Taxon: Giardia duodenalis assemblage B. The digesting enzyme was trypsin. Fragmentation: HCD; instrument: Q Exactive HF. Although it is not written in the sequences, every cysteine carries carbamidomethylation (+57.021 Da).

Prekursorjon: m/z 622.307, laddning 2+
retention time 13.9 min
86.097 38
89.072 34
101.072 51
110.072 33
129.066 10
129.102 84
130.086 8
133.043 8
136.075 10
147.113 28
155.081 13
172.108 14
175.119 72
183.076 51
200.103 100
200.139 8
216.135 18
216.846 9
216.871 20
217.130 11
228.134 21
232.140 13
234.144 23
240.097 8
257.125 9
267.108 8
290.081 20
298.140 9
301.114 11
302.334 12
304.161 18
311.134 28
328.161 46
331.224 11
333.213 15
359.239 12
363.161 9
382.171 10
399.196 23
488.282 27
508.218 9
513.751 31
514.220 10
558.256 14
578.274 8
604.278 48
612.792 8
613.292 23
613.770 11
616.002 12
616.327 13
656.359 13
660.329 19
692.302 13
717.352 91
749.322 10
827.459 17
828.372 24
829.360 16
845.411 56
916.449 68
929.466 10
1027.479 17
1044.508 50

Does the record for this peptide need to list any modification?
No, none to report.

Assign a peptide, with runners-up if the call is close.
AQQAQGGDEAIR
ID confidence: firm

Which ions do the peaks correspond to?
175.119 y1 | 359.239 y3 | 488.282 y4 | 660.329 y6 | 717.352 y7 | 845.411 y8 | 916.449 y9 | 1044.508 y10 | 200.103 b2 | 328.161 b3 | 399.196 b4 | 1027.479 y10-17 | 513.751 y10-18^2 | 578.274 y11-17^2 | 183.076 b2-17 | 311.134 b3-17 | 382.171 b4-17 | 172.108 a2 | 257.125 internal-QQ | 86.097 L/I immonium | 101.072 Q immonium

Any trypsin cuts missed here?
No missed cleavages.

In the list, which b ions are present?
b2, b3 and b4.

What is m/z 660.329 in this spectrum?
That's y6 at m/z 660.329, in other words the last 6 residues (GDEAIR), charge 1+.

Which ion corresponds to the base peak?
m/z 200.103 is assigned as b2, that is, the first 2 residues (AQ), charge 1+.